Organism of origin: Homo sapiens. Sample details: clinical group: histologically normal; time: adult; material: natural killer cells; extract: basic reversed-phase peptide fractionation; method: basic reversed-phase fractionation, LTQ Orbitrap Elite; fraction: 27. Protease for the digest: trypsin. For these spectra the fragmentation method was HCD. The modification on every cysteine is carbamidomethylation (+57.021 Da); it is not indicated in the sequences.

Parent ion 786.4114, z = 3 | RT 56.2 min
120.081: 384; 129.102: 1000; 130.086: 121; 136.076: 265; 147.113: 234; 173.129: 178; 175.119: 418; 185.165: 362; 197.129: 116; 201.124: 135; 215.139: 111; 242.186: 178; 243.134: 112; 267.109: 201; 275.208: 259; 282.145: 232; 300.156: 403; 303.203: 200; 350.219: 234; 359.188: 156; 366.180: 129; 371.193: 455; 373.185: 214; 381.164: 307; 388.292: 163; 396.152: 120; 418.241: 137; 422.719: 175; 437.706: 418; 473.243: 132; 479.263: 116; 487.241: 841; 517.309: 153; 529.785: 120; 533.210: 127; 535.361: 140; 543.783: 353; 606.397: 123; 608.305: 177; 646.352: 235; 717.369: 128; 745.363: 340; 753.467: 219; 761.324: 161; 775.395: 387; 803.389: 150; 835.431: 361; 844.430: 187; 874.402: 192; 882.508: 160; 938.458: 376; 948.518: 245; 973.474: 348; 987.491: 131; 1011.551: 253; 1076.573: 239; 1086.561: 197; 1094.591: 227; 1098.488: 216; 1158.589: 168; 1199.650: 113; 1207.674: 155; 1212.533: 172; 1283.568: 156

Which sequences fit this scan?
VLHEEHVELLM(+15.99)EEFAFLKK
Match confidence: 0.99

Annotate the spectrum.
120.081 -> imm F, 129.102 -> y1-H2O, 130.086 -> y1-NH3, 147.113 -> y1, 185.165 -> a2, 275.208 -> y2, 350.219 -> b3, 366.180 -> internal-EHV, 373.185 -> b6^2, 388.292 -> y3, 396.152 -> internal-HEE, 422.719 -> b7^2, 479.263 -> b4, 487.241 -> b8^2, 533.210 -> internal-HEEH, 535.361 -> y4, 543.783 -> b9^2, 606.397 -> y5, 608.305 -> b5, 717.369 -> a6, 745.363 -> b6, 753.467 -> y6, 844.430 -> b7, 882.508 -> y7, 973.474 -> b8, 1011.551 -> y8, 1086.561 -> b9, 1094.591 -> y9-CH4SO, 1158.589 -> y9, 1199.650 -> b10, 1207.674 -> y10-CH4SO

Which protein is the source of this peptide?
Biliverdin reductase A (BLVRA, P53004), residues 120 to 138.

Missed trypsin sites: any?
The enzyme failed to cut after K18, giving a count of 1.

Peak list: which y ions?
y1, y2, y3, y4, y5, y6, y7, y8 and y9.

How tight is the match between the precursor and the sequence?
The calculated m/z equals 786.4118; accordingly, the error equals -0.6 ppm.